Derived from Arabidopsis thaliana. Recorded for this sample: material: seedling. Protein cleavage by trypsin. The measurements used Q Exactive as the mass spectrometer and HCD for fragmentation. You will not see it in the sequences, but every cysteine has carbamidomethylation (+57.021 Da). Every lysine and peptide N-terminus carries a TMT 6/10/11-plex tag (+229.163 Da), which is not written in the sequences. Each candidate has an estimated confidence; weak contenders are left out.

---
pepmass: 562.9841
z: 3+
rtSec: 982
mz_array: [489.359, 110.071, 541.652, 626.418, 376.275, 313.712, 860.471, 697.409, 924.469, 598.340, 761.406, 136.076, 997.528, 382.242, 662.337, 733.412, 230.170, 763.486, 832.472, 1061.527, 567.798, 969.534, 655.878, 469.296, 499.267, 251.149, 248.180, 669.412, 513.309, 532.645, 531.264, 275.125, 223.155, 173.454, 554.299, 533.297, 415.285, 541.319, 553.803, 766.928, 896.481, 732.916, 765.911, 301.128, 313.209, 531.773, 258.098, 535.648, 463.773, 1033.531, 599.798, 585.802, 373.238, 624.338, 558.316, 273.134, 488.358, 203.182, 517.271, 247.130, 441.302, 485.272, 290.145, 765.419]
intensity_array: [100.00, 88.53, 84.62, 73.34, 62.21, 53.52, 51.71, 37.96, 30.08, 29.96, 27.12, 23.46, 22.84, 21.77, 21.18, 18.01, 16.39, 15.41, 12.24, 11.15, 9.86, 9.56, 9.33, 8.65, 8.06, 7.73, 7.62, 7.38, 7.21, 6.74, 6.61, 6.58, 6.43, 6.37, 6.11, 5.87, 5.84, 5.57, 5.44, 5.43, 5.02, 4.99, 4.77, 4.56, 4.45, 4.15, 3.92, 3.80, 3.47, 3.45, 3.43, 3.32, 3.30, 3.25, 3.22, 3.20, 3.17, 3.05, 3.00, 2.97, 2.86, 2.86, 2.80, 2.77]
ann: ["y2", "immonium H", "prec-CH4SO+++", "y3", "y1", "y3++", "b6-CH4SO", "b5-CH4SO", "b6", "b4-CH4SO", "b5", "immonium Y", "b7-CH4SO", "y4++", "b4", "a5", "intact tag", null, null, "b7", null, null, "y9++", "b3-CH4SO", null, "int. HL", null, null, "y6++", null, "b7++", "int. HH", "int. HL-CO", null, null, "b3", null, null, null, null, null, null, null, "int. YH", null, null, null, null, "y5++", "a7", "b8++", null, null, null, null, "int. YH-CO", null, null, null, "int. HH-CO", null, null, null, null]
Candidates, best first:
  M[Oxidation]GVEVYHHLK [very strong, 99%]
Formula: C71[13C]8H125N17[15N]2O19S
Precursor error: -1.4 ppm
Bonds covered: 8 of 9
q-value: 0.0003
Neutral mass: 1685.930 Da
Residues whose order the peaks leave open: G2-V3